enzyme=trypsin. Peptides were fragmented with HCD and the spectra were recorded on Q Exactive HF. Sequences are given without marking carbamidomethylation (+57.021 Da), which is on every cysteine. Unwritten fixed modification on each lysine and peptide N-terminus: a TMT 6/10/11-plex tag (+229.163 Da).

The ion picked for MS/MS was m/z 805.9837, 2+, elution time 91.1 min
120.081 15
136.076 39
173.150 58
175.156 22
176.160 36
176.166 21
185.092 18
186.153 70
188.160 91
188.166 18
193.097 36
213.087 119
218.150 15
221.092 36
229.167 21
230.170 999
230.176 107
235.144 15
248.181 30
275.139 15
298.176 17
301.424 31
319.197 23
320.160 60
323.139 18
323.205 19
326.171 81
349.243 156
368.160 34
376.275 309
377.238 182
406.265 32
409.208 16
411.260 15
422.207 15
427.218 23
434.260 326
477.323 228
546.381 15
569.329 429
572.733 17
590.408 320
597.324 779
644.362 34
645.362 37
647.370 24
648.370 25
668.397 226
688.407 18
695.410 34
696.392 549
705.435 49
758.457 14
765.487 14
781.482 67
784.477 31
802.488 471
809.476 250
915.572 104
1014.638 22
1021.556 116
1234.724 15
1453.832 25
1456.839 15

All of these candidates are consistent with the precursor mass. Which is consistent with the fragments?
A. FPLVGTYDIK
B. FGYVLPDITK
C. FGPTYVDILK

B, which is FGYVLPDITK.

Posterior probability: 99%
Fragment matches: 376.28 y1, 477.32 y2, 590.41 y3, 705.44 y4, 802.49 y5, 915.57 y6, 1014.64 y7, 1234.72 y9, 377.24 b1, 434.26 b2, 597.32 b3, 696.39 b4, 809.48 b5, 1021.56 b7, 688.41 y4-NH3, 784.48 y5-H2O, 349.24 a1, 406.27 a2, 569.33 a3, 668.40 a4, 781.48 a5, 185.09 int(PD-CO), 193.10 int(GY-CO), 213.09 int(PD), 221.09 int(GY), 320.16 int(GYV), 326.17 int(LPD), 427.22 int(PDIT), 120.08 immonium F, 136.08 immonium Y, 230.17 intact tag